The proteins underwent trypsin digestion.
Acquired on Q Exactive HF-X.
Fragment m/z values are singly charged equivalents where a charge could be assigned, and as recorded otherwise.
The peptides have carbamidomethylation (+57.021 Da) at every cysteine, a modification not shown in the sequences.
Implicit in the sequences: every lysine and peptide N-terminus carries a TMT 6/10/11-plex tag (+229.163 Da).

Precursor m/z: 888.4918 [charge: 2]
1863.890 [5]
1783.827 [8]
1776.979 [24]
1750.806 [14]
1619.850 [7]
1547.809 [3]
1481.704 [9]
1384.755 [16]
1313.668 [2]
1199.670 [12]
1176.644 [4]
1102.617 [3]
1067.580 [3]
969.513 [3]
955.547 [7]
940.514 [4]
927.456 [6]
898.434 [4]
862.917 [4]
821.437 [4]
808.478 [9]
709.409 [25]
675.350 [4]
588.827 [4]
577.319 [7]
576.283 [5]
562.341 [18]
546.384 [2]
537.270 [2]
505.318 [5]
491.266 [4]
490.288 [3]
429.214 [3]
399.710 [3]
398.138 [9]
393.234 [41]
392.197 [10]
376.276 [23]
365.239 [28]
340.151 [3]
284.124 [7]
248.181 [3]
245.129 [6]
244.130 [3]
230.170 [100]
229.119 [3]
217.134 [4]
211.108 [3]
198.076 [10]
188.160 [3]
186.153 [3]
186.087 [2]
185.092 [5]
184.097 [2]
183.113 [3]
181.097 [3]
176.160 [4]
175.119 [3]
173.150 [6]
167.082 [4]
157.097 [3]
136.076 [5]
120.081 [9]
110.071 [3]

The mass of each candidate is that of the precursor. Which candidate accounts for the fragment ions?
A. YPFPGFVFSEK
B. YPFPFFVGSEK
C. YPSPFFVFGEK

C, YPSPFFVFGEK.

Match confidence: 99%
Annotated peaks:
376.276: y1
505.318: y2
562.341: y3
709.409: y4
808.478: y5
955.547: y6
1102.617: y7
1199.670: y8
393.234: b1
490.288: b2
577.319: b3
821.437: b5
1067.580: b7
365.239: a1
392.197: internal PFF
429.214: internal PSPF
491.266: internal PFFV
576.283: internal PSPFF
675.350: internal PSPFFV
120.081: imm F
136.076: imm Y
230.170: tag ion